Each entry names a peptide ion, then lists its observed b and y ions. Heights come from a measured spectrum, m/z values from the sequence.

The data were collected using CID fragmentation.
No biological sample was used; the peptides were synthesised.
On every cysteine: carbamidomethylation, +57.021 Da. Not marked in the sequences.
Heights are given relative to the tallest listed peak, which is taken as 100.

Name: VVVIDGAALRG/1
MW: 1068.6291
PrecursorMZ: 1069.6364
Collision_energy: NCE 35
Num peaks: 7
487.299 2 y5
526.324 1 b5
544.320 100 y6
654.382 1 b7
659.347 2 y7
725.419 3 b8
994.604 14 b10

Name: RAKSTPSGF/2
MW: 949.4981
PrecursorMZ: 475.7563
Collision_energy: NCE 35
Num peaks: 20
166.086 10 y1
223.108 12 y2
228.146 4 b2
310.140 10 y3
321.190 5 b6²⁺
356.240 3 b3
362.187 9 y7²⁺
364.706 17 b7²⁺
393.217 32 b8²⁺
397.706 3 y8²⁺
407.193 100 y4
443.272 12 b4
508.240 15 y5
544.320 68 b5
595.272 5 y6
641.373 9 b6
723.367 1 y7
728.405 10 b7
785.426 9 b8
794.404 3 y8

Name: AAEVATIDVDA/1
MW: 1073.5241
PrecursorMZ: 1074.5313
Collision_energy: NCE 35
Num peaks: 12
371.193 2 b4
442.230 3 b5
543.277 8 b6
633.309 6 y6
656.361 34 b7
704.346 3 y7
771.388 33 b8
803.415 6 y8
870.457 62 b9
932.457 1 y9
985.484 100 b10
1003.494 9 y10